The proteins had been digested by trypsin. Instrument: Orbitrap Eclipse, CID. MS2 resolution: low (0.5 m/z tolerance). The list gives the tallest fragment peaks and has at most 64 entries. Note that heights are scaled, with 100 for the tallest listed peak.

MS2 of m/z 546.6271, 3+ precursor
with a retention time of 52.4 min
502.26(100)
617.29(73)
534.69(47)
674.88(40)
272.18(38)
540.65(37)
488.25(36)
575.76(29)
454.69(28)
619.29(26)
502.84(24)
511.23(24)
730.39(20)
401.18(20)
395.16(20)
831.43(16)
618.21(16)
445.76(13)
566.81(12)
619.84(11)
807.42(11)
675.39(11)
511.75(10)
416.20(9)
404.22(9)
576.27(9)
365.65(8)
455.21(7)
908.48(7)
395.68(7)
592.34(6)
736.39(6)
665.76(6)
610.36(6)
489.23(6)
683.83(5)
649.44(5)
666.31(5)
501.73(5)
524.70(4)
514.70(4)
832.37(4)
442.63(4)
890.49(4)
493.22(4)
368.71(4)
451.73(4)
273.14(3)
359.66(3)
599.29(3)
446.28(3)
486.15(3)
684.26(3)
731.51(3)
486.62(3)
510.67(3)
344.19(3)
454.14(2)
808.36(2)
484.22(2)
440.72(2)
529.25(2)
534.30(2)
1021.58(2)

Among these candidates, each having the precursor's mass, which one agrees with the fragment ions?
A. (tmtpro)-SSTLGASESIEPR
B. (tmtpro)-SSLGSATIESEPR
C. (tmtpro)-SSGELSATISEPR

Choice B ((tmtpro)-SSLGSATIESEPR).

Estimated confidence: 0.99
Marked peaks:
m/z 272.18: y2
m/z 365.65: y6^2
m/z 395.16: b6-H2O^2
m/z 401.18: y3
m/z 404.22: b6^2
m/z 416.20: y7^2
m/z 445.76: b7-H2O^2
m/z 451.73: y8^2
m/z 454.69: b7^2
m/z 488.25: y4
m/z 489.23: y4 M+1
m/z 502.26: b8-H2O^2
m/z 511.23: b8^2
m/z 540.65: prec-H2O^3
m/z 566.81: b9-H2O^2
m/z 575.76: b9^2
m/z 592.34: b3
m/z 599.29: y5-H2O
m/z 610.36: b10-H2O^2
m/z 617.29: y5
m/z 618.21: y5 M+1
m/z 619.29: b10^2
m/z 649.44: b4
m/z 674.88: b11-H2O^2
m/z 683.83: b11^2
m/z 730.39: y6
m/z 731.51: y6 M+1
m/z 736.39: b5
m/z 807.42: b6
m/z 808.36: b6 M+1
m/z 831.43: y7
m/z 832.37: y7 M+1
m/z 890.49: b7-H2O
m/z 908.48: b7
m/z 1021.58: b8